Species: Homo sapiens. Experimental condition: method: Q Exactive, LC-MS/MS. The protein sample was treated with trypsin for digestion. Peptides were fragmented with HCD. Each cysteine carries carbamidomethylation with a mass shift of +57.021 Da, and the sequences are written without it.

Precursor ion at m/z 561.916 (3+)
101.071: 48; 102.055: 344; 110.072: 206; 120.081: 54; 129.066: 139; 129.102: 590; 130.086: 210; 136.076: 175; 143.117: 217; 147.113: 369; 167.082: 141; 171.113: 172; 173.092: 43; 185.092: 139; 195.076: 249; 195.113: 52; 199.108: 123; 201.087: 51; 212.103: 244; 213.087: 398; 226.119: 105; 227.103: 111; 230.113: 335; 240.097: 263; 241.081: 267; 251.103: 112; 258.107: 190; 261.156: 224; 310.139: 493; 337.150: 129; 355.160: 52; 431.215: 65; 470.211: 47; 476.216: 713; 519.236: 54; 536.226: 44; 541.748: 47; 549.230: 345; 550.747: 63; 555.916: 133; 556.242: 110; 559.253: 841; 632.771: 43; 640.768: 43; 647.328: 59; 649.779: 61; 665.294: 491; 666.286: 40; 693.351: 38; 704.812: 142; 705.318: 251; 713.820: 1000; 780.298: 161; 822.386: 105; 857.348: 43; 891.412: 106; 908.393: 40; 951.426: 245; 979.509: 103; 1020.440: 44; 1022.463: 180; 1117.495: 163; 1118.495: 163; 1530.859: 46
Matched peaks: 101.071 -> a1, 102.055 -> E immonium, 129.102 -> y1-H2O, 130.086 -> y1-NH3, 147.113 -> y1, 185.092 -> PD-CO internal, 195.113 -> PP internal, 199.108 -> EP-CO internal, 213.087 -> PD internal, 227.103 -> EP internal, 230.113 -> a2, 240.097 -> b2-H2O, 241.081 -> b2-NH3, 258.107 -> b2, 261.156 -> y2, 310.139 -> PPD internal, 337.150 -> b3-H2O, 355.160 -> b3, 476.216 -> y12 3+, 519.236 -> y4, 549.230 -> b5-H2O, 550.747 -> y9-NH3 2+, 555.916 -> prec-H2O 3+, 556.242 -> prec-NH3 3+, 559.253 -> y9 2+, 647.328 -> y5, 665.294 -> y11 2+, 704.812 -> y12-H2O 2+, 705.318 -> y12-NH3 2+, 713.820 -> y12 2+, 891.412 -> y7, 1020.440 -> y8, 1117.495 -> y9, 1118.495 -> y9 isotope
Putative IDs:
  QEPPDPEEDKEENK	99%
Modified residues: none
Elemental formula: C69H106N18O31
Monoisotopic mass: 1682.7271 Da
Source protein: Methyl-CpG-binding domain protein 1 (MBD1, Q9UIS9)
Residues: 539-552
Species: Homo sapiens
Order taken from the database: Q1-E2, P4-D5, E8-D9